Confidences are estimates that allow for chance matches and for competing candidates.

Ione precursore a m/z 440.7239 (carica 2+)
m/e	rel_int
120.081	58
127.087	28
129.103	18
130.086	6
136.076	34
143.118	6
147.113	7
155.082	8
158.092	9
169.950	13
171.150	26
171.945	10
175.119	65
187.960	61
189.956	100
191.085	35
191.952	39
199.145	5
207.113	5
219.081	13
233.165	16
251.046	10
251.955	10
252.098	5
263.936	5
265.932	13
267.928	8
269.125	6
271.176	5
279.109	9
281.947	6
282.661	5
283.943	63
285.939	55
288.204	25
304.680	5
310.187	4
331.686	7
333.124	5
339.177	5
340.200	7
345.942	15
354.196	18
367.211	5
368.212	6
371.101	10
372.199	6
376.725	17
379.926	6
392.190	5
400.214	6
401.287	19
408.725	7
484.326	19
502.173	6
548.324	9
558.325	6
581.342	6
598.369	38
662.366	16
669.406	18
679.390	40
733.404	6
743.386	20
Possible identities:
1. M(ox)ANM(ox)LLR [99%]
Modifications: oxidation on M1 and oxidation on M4; Error: +3.0 ppm; Bond coverage: 6 of 6; Source protein: Uncharacterized protein (PTSG_09777, F2UP12); Neutral mass: 879.433 Da; Stretches of unproven order: none
Annotated peaks: y1 = 175.119; y2 = 288.204; y3 = 401.287; y4 = 548.324; y5 = 662.366; y5^2 = 331.686; y6 = 733.404; b2 = 219.081; b3 = 333.124; y1-NH3 = 158.092; y2-NH3 = 271.176; y4-CH4SO = 484.326; y5-CH4SO = 598.369; y6-CH4SO = 669.406; b2-CH4SO = 155.082; b3-CH4SO = 269.125; a2 = 191.085; precursor-CH4SO^2 = 408.725

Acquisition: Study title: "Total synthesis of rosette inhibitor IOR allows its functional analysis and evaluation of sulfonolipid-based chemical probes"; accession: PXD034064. Cleaved with trypsin.